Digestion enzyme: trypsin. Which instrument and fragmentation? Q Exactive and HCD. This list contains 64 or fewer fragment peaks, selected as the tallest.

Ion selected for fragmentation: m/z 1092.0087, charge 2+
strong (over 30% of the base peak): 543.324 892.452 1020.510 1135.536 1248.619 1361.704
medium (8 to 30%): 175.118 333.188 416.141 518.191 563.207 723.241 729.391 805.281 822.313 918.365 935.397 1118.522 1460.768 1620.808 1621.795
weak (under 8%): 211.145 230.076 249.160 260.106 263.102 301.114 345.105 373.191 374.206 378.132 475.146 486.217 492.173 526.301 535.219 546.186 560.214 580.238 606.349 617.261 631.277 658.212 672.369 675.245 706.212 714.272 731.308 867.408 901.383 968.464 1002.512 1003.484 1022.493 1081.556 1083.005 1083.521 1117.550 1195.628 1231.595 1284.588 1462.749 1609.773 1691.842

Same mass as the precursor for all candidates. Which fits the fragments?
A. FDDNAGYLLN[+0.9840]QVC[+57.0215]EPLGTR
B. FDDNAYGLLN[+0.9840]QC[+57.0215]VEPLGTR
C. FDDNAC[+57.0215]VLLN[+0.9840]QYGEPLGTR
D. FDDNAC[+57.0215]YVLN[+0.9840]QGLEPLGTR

C - FDDNAC[+57.0215]VLLN[+0.9840]QYGEPLGTR. How many b and y ions match? 10 for A, 10 for B, 20 for C and 12 for D.

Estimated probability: 99%
Labelled peaks:
mz,ion
175.12,y1
333.19,y3
543.32,y5
672.37,y6
729.39,y7
892.45,y8
1020.51,y9
1135.54,y10
1248.62,y11
1361.70,y12
1460.77,y13
1620.81,y14
1691.84,y15
263.10,b2
378.13,b3
492.17,b4
563.21,b5
723.24,b6
822.31,b7
935.40,b8
526.30,y5-NH3
1002.51,y9-H2O
1003.48,y9-NH3
1118.52,y10-NH3
1231.60,y11-NH3
475.15,b4-NH3
546.19,b5-NH3
706.21,b6-NH3
805.28,b7-NH3
918.37,b8-NH3
1083.01,precursor-H2O++
211.15,int. PL
230.08,int. DN
260.11,int. C[+57.0215]V
301.11,int. DNA
345.11,int. DDN
373.19,int. C[+57.0215]VL
416.14,int. DDNA